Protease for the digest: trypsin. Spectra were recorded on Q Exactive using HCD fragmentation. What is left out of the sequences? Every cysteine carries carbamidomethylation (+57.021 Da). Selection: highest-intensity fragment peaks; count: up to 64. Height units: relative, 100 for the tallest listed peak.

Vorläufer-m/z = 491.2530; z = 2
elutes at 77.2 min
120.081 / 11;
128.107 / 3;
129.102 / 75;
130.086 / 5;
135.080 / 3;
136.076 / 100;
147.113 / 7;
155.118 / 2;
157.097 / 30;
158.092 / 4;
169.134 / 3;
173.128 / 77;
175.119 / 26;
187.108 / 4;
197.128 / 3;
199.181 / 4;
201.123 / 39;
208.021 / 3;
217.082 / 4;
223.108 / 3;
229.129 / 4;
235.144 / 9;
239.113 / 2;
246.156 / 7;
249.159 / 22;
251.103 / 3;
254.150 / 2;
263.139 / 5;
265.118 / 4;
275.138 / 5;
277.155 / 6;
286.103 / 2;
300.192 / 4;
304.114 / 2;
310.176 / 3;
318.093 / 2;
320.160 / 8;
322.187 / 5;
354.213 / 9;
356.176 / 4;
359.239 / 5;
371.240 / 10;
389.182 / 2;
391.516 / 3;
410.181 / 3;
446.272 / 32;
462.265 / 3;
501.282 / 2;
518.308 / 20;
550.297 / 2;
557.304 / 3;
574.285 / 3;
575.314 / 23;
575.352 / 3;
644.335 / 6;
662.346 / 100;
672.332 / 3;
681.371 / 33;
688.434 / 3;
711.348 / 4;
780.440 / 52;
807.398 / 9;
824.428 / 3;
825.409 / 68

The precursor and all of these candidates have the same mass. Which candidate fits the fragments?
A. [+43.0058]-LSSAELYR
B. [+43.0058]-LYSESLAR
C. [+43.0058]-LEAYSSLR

Option: B; peptide: [+43.0058]-LYSESLAR. Matched b and y ions stand at 5 for A, 9 for B and 5 for C.

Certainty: 85%
Peak identities:
175.12: y1
246.16: y2
359.24: y3
446.27: y4
575.31: y5
662.35: y6
825.41: y7
157.10: b1
320.16: b2
158.09: y1-NH3
229.13: y2-NH3
557.30: y5-H2O
644.34: y6-H2O
389.18: b3-H2O
129.10: a1
173.13: internal SL-CO
201.12: internal SL
217.08: internal SE
223.11: internal YS-CO
251.10: internal YS
286.10: internal SES-H2O
304.11: internal SES
136.08: imm. Y